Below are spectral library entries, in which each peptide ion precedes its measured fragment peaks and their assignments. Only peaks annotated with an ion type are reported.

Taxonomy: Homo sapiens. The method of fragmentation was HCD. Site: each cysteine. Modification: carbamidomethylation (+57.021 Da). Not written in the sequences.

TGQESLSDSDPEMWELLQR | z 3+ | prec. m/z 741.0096
{159.09, 48.4} (W immonium)
{175.12, 52.6} (y_1)
{199.11, 19.6} (internal PE-CO)
{203.07, 9.2} (internal SD)
{215.14, 12.3} (internal EL-CO)
{227.10, 46.4} (internal PE)
{243.14, 24.0} (internal EL)
{258.11, 8.6} (internal QE)
{286.15, 17.6} (y_2-NH3)
{303.18, 43.9} (y_2)
{316.13, 13.6} (internal WE)
{356.22, 11.6} (internal ELL)
{358.15, 9.9} (internal PEM)
{416.18, 10.3} (b_4)
{416.26, 58.0} (y_3)
{529.35, 100.0} (y_4)
{598.29, 15.1} (b_6-H2O)
{640.38, 18.3} (y_5-H2O)
{658.39, 94.4} (y_5)
{844.47, 92.5} (y_6)
{975.51, 48.8} (y_7)
{1020.42, 12.0} (b_10)
{1104.56, 8.4} (y_8)
{1201.61, 9.9} (y_9)
Confidence: confident, 99%

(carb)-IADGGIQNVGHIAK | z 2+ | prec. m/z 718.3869
{129.10, 100.0} (a_1)
{147.11, 15.3} (y_1)
{157.10, 53.6} (b_1)
{218.15, 21.8} (y_2)
{228.13, 22.2} (b_2)
{230.08, 12.6} (internal DGG)
{301.11, 21.1} (internal ADGG)
{308.17, 13.0} (internal GHI)
{331.23, 13.0} (y_3)
{343.16, 14.5} (b_3)
{400.18, 15.7} (b_4)
{457.20, 17.5} (b_5)
{468.29, 10.7} (y_4)
{525.31, 39.5} (y_5)
{624.38, 22.5} (y_6)
{738.42, 30.2} (y_7)
{849.46, 32.2} (y_8-NH3)
{866.48, 34.0} (y_8)
{979.57, 9.3} (y_9)
{1036.59, 12.0} (y_10)
{1093.61, 31.3} (y_11)
{1208.64, 24.4} (y_12)
{1279.67, 26.0} (y_13)
Confidence: confident, 99%